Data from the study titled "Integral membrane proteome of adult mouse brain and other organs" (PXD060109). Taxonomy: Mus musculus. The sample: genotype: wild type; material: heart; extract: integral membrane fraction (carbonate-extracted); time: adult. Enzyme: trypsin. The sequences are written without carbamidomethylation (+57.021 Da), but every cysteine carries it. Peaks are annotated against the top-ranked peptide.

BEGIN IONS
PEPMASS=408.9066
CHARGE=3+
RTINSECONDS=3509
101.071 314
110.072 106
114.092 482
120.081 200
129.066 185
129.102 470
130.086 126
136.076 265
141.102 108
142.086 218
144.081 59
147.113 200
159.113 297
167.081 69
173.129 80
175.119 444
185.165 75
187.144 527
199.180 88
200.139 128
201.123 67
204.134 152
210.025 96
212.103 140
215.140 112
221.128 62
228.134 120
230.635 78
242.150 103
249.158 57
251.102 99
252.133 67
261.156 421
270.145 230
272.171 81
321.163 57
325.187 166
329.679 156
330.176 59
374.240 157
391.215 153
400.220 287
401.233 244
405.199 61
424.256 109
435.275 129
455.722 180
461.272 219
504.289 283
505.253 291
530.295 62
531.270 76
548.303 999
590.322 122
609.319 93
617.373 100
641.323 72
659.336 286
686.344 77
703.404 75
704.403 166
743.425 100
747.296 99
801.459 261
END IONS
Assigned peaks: {"175.119": "y1", "212.103": "b2", "325.187": "b3", "401.233": "y7++", "424.256": "b4", "504.289": "y4", "617.373": "y5", "704.403": "y6", "801.459": "y7"}
Best candidate: PNLVPSISNKR
ID confidence: near certain, 99%
Mods: none; Chemical formula: C53H93N17O16; Precursor error: -0.5 ppm; Explained intensity: 17%; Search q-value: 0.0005; Precursor neutral mass: 1223.698 Da; Termini: one end was not made by the enzyme; Order not shown by the fragments: P1-N2, S8-K10